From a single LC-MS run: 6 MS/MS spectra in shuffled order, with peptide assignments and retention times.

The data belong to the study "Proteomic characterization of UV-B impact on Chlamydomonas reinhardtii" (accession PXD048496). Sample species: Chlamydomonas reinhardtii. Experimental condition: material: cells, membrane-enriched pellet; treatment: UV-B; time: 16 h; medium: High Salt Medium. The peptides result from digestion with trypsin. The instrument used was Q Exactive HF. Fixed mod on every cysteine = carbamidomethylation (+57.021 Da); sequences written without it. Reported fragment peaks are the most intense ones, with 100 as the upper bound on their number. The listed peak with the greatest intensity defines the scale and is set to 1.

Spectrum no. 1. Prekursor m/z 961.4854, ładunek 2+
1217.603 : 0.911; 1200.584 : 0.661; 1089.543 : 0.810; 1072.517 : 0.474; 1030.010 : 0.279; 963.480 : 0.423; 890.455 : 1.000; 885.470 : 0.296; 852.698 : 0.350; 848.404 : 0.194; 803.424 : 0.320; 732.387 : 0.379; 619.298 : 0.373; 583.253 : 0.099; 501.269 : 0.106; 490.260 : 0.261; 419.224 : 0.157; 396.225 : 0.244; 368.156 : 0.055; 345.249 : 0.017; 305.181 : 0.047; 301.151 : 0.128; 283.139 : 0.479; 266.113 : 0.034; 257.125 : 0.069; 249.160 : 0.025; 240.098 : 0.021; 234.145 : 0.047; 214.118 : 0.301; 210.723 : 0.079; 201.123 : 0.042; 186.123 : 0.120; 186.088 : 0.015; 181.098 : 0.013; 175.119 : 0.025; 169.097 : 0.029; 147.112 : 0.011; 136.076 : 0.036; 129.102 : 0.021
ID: NVSIYQQQASALEANASK (confidence 99%)
Peak labels: 147.112 = y_1 | 234.145 = y_2 | 305.181 = y_3 | 419.224 = y_4 | 490.260 = y_5 | 619.298 = y_6 | 732.387 = y_7 | 803.424 = y_8 | 890.455 = y_9 | 1089.543 = y_11 | 1217.603 = y_12 | 214.118 = b_2 | 301.151 = b_3 | 129.102 = y_1-H2O | 1072.517 = y_11-NH3 | 1200.584 = y_12-NH3 | 283.139 = b_3-H2O | 396.225 = b_4-H2O | 186.123 = a_2 | 186.088 = int AN | 201.123 = int SI | 257.125 = int QQ | 136.076 = Imm-Y
Eluted at 33.8 min

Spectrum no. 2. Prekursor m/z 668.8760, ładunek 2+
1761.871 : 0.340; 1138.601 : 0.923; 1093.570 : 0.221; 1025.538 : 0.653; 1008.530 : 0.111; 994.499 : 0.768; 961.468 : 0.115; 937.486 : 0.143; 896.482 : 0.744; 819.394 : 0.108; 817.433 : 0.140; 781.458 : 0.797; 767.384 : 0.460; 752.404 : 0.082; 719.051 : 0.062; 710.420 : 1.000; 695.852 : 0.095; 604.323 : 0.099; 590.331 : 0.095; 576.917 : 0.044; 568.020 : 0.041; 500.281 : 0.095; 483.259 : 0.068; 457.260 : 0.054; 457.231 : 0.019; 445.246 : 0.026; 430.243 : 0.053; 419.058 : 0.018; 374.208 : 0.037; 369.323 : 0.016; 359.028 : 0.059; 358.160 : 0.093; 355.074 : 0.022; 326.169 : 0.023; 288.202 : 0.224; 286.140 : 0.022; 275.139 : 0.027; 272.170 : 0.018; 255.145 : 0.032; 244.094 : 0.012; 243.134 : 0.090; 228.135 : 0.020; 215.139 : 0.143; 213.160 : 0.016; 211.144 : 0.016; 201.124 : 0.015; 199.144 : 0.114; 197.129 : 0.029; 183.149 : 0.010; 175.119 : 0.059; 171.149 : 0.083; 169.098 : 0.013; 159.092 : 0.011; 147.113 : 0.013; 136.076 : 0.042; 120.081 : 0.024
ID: VVLEDAPLPDIR (confidence 99%)
Peak labels: 175.119 = y_1 | 288.202 = y_2 | 500.281 = y_4 | 710.420 = y_6 | 781.458 = y_7 | 896.482 = y_8 | 1138.601 = y_10 | 199.144 = b_2 | 483.259 = y_4-NH3 | 171.149 = a_2 | 169.098 = int AP | 183.149 = int PL-CO | 211.144 = int PL | 213.160 = int VL | 215.139 = int LE-CO | 243.134 = int LE | 326.169 = int LPD | 358.160 = int LED | 457.231 = int VLED
Eluted at 49.8 min

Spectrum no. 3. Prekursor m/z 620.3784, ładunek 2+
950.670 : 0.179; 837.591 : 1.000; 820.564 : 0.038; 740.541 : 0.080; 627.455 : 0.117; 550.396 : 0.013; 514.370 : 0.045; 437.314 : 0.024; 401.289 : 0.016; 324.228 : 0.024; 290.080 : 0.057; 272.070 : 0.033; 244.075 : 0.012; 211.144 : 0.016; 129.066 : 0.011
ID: ECLPLLLILR (confidence 99%)
Peak labels: 401.289 = y_3 | 514.370 = y_4 | 627.455 = y_5 | 740.541 = y_6 | 837.591 = y_7 | 950.670 = y_8 | 290.080 = b_2 | 820.564 = y_7-NH3 | 272.070 = b_2-H2O | 211.144 = int LP | 324.228 = int LPL | 437.314 = int LPLL | 550.396 = int PLLLI
Eluted at 104.5 min

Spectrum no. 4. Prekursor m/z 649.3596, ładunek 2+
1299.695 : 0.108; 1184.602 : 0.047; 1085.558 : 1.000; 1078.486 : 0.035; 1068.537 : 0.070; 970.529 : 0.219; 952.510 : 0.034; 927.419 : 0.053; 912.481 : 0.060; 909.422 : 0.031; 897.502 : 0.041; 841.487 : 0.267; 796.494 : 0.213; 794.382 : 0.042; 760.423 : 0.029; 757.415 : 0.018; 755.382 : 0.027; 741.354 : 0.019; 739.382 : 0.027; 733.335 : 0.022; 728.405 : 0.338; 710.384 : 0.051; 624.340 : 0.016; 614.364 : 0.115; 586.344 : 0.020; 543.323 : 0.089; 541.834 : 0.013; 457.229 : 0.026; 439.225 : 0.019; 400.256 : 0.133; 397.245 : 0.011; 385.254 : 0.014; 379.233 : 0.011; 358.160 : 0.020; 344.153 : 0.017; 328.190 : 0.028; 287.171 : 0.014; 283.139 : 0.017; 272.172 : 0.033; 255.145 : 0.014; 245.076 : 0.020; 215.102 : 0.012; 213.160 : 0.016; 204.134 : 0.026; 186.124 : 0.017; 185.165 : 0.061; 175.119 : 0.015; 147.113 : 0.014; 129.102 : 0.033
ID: LVDELNAGTIPR (confidence 99%)
Peak labels: 175.119 = y_1 | 272.172 = y_2 | 385.254 = y_3 | 543.323 = y_5 | 614.364 = y_6 | 728.405 = y_7 | 841.487 = y_8 | 970.529 = y_9 | 1085.558 = y_10 | 213.160 = b_2 | 328.190 = b_3 | 457.229 = b_4 | 255.145 = y_2-NH3 | 952.510 = y_9-H2O | 1068.537 = y_10-NH3 | 185.165 = a_2 | 215.102 = int VD | 245.076 = int DE | 358.160 = int DEL
Eluted at 30.5 min

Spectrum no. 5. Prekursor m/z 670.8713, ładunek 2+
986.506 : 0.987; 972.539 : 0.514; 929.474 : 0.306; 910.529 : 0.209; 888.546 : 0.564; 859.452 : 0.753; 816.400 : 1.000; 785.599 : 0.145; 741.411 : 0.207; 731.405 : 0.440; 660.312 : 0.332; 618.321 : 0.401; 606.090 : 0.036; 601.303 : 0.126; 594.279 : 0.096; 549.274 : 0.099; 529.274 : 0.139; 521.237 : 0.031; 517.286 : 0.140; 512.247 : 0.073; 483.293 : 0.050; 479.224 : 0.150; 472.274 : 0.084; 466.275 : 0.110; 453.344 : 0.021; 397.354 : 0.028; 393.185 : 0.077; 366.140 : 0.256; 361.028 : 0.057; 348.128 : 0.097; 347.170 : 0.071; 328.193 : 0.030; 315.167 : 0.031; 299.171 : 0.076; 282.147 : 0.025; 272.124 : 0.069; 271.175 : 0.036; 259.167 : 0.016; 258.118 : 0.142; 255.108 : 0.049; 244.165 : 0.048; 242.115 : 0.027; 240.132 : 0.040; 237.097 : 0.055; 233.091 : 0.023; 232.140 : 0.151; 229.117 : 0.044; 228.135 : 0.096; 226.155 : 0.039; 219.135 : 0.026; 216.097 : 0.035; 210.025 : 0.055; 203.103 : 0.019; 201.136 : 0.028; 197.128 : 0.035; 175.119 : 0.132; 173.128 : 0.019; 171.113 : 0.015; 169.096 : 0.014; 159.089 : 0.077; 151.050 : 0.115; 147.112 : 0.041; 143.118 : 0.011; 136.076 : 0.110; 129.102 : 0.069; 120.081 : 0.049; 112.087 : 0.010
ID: ILQGLGVMPGAER (confidence 99%)
Peak labels: 175.119 = y_1 | 529.274 = y_5 | 660.312 = y_6 | 816.400 = y_8 | 986.506 = y_10 | 512.247 = y_5-NH3 | 549.274 = y_11-NH3^2 | 228.135 = int GLG | 299.171 = int LQG | 112.087 = Imm-R-NH3
Eluted at 41.7 min

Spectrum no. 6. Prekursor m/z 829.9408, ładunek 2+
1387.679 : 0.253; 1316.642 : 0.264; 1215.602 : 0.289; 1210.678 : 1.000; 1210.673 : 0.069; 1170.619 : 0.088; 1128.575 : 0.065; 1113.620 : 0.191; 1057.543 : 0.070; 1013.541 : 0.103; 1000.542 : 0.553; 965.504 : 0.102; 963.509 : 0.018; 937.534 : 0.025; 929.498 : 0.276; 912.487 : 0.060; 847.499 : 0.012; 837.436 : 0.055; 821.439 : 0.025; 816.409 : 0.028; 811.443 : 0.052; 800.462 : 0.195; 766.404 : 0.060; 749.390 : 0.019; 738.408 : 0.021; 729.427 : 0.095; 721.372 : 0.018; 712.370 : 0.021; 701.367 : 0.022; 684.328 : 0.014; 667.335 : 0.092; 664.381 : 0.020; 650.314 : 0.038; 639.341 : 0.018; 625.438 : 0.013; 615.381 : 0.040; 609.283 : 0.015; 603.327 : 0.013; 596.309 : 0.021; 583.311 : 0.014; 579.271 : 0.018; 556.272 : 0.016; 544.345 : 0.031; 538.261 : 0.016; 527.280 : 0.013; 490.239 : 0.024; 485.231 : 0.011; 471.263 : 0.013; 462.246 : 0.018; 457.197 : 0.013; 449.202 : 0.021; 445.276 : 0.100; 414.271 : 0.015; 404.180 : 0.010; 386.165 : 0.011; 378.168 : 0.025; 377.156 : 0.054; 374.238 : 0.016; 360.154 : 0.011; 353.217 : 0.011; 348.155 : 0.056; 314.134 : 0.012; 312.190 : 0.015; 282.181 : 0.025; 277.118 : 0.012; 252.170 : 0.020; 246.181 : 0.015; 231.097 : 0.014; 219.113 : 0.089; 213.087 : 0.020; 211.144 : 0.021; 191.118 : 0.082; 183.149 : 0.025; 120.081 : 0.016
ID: AFETPLAEANAVAQVK (confidence 99%)
Peak labels: 246.181 = y_2 | 374.238 = y_3 | 445.276 = y_4 | 544.345 = y_5 | 615.381 = y_6 | 729.427 = y_7 | 800.462 = y_8 | 929.498 = y_9 | 1000.542 = y_10 | 1113.620 = y_11 | 1210.678 = y_12 | 219.113 = b_2 | 348.155 = b_3 | 449.202 = b_4 | 712.370 = b_7-H2O | 191.118 = a_2 | 183.149 = int PL-CO | 211.144 = int PL | 213.087 = int ET-H2O | 231.097 = int ET | 277.118 = int FE | 282.181 = int PLA | 312.190 = int TPL | 360.154 = int FET-H2O | 378.168 = int FET | 386.165 = int AEAN | 120.081 = Imm-F
Eluted at 53.6 min